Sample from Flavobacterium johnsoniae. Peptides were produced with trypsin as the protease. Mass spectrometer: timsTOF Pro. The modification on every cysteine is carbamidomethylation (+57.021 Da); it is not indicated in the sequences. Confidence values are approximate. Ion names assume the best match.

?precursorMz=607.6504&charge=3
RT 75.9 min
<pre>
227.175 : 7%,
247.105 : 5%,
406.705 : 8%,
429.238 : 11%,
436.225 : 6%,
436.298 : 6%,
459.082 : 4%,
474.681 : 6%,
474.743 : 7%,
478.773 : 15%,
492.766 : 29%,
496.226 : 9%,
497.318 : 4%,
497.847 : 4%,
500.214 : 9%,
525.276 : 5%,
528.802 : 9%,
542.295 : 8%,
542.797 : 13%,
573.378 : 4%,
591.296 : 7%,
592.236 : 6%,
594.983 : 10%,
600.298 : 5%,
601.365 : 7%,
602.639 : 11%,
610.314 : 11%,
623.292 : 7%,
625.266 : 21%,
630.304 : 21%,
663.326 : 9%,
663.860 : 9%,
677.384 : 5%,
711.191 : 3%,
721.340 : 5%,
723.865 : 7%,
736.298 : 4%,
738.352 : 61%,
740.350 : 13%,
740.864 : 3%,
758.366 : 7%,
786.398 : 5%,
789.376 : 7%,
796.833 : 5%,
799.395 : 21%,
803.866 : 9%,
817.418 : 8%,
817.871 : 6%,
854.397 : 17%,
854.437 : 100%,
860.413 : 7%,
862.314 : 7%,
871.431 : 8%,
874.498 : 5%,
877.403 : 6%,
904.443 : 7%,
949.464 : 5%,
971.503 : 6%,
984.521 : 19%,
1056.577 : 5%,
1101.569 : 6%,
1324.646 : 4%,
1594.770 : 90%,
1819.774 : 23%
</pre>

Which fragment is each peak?
227.175 is b2, 492.766 is b8^2, 496.226 is y4, 497.318 is b4, 542.295 is b9^2, 625.266 is y5, 738.352 is y6, 740.864 is y12^2, 789.376 is y13-NH3^2, 854.437 is y14^2, 984.521 is b8, 1324.646 is y11, 1594.770 is y13

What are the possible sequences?
1. ILNRPFDQVIEMMSK (99%)

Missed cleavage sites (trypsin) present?
No.

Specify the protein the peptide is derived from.
GspD-like type II secretion system secretin protein (Fjoh_0618, A5FMB4), residues 179 to 193.

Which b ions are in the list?
b2, b4, b8 and b9.